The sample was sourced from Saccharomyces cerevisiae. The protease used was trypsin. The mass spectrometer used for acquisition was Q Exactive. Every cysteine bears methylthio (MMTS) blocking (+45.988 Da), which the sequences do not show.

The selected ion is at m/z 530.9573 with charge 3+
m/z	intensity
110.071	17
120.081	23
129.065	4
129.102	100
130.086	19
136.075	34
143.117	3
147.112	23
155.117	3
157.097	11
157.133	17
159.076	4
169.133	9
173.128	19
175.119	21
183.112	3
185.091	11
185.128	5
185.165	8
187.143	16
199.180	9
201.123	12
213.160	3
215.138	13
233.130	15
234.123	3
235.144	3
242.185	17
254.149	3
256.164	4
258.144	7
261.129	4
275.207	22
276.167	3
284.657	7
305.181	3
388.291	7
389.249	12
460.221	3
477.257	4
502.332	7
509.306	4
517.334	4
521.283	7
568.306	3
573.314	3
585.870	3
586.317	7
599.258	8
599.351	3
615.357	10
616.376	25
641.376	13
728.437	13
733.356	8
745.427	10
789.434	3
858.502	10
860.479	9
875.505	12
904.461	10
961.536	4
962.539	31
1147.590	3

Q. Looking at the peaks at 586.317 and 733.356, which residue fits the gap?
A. With a residue mass of 147.035, methionine (M) with oxidation matches the gap of 147.039.

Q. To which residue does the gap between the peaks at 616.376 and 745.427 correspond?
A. The peaks are 129.051 apart, matching glutamate (E) with residue mass 129.043.

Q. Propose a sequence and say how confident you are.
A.
1. KIENTM(ox)LENITLR (prob. 99%)

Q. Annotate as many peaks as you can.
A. 175.119: y1; 389.249: y3; 502.332: y4; 616.376: y5; 745.427: y6; 858.502: y7; 242.185: b2; 586.317: b5; 733.356: b6; 599.351: y5-17; 568.306: b5-18; 284.657: b5-18(2+)

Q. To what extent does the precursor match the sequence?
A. Using the theoretical m/z of 530.9555, one obtains an error of +3.4 ppm.

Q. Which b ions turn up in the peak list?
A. b2, b5 and b6.

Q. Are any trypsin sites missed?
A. Missed cleavage count: 1; located after K1.